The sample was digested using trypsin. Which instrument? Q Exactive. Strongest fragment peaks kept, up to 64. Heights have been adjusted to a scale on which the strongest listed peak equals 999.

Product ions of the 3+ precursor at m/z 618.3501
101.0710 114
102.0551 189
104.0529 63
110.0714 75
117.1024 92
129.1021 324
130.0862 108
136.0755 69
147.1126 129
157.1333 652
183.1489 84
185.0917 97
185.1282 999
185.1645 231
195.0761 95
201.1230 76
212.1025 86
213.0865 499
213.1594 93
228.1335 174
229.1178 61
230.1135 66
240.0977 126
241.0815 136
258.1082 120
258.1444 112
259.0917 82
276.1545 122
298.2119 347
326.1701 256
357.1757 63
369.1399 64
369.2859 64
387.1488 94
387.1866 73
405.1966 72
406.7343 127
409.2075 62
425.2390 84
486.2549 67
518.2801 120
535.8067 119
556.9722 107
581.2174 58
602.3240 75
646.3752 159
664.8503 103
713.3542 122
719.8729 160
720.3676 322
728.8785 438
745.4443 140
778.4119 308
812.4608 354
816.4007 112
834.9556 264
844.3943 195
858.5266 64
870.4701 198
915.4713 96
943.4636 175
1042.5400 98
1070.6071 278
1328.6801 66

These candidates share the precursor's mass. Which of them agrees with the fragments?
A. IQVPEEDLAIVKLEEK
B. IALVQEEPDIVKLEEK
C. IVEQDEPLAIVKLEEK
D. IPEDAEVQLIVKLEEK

Answer: B

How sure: high
Peak assignments: b2 185.1282, a2 157.1333, internal PD 213.0865, y12²⁺ 728.8785, b3 298.2119, y1-H2O 129.1021, y12-NH3²⁺ 720.3676, y13²⁺ 778.4119, y9 1070.6071, y14²⁺ 834.9556, internal PDI 326.1701, internal LV-CO 185.1645, y15²⁺ 870.4701, Imm-E 102.0551, internal VQ 228.1335, y12-H2O²⁺ 719.8729, y5 646.3752, y6 745.4443, internal EE-H2O 241.0815, y1 147.1126, internal QE-H2O 240.0977, y2 276.1545, internal QE 258.1082, y4 518.2801, y9²⁺ 535.8067, Imm-Q 101.0710, y2-H2O 258.1444, y1-NH3 130.0862, y14³⁺ 556.9722, y11²⁺ 664.8503, internal PD-CO 185.0917, internal QEE 387.1488, internal LV 213.1594, internal PDIV 425.2390, internal EE 259.0917, internal DI-CO 201.1230, y3-H2O 387.1866, y3 405.1966, internal QE-CO 230.1135, y11 1328.6801, internal QEE-H2O 369.1399, y7 858.5266, internal VQE 357.1757, internal DI 229.1178